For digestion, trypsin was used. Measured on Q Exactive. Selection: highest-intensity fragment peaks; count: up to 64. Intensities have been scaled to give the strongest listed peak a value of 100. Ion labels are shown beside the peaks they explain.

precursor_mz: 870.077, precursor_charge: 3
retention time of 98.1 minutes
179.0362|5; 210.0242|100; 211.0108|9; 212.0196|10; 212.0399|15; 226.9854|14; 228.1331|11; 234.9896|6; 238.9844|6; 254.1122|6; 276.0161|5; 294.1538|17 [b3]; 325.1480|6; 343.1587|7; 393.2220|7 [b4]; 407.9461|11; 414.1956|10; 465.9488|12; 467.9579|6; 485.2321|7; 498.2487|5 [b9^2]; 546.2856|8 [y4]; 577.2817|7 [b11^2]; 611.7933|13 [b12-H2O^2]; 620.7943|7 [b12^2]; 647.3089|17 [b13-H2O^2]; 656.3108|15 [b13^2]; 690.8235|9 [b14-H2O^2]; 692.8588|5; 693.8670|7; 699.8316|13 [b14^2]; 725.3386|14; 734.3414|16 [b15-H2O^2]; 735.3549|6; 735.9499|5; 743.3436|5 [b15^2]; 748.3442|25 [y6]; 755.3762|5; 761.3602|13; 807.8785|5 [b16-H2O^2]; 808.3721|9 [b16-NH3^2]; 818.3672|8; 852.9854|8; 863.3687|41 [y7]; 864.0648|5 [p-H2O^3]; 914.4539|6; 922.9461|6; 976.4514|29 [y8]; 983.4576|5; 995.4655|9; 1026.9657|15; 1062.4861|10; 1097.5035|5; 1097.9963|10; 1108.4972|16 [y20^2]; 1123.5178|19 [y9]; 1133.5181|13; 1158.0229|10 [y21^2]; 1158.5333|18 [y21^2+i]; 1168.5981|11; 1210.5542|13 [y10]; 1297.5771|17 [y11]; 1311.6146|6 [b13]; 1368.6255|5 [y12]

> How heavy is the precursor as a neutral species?
That works out to 2607.209 Da: (m/z − 1.00728) × 3.

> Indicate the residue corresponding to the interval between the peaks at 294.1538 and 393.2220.
They sit 99.0682 apart, and that matches valine (V) (residue mass 99.0684).

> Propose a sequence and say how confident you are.
VGHVTERTDASSASSFLDSDELER - 0.99

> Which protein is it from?
RNA-binding protein 39 (RBM39, Q14498, Homo sapiens), residues 323 to 346 (other genes whose proteins hold it: 1).

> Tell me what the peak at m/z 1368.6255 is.
m/z 1368.6255 is labelled y12, which refers to the last 12 residues (ASSFLDSDELER), charge 1+.

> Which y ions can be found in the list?
y4, y6, y7, y8, y9, y10, y11, y12, y20 and y21.